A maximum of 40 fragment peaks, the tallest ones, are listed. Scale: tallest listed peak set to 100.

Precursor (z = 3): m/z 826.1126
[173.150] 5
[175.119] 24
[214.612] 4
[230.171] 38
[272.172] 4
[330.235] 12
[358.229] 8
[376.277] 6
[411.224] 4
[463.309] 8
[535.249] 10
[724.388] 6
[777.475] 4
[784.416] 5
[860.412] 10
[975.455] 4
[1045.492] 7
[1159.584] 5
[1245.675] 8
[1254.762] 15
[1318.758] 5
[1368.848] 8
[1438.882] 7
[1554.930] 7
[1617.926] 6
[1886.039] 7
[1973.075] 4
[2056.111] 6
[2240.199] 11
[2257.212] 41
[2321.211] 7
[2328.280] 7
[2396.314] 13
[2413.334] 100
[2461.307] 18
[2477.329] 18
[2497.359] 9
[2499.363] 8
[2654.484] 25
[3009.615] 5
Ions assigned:
ion	m/z
y1	175.12
intact tag	230.17
a1	330.24
b1	358.23
y5	535.25
b6-CH4SO	784.42
y8	860.41
y10	1045.49
b8-CH4SO	1254.76
b8	1318.76
b10-CH4SO	1438.88
Candidate: (tmt)-QM(ox)SGAQIK(tmt)IANPVEGSTDR (0.90)
Modifications: a TMT 6/10/11-plex tag on the N-terminus, oxidation on M2 and a TMT 6/10/11-plex tag on K8
Precursor error: +0.1 ppm
Cleavages seen: 6 of 18
Source protein: Poly(rC)-binding protein 2 (PCBP2, Q15366)
Taxon: Homo sapiens
Precursor neutral mass: 2475.316 Da
Stretches of unproven order: M2-K8, A10-N11, P12-E14, G15-D18

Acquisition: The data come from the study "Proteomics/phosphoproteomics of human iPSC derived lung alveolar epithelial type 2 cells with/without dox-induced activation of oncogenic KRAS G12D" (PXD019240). Origin (species): Homo sapiens. Conditions of this sample: strain: iPSC line with NKX2-1 GFP and SFTPC tdTomato reporters; material: iPSC-derived alveolar epithelial type 2 cells; genotype: doxycycline-inducible KRAS G12D in AAVS1; extract: whole proteome; tmt mix: doxycycline vs vehicle. The sample was digested using trypsin. Spectra from Q Exactive HF-X. Fragment m/z values are singly charged equivalents where a charge could be assigned, and as recorded otherwise.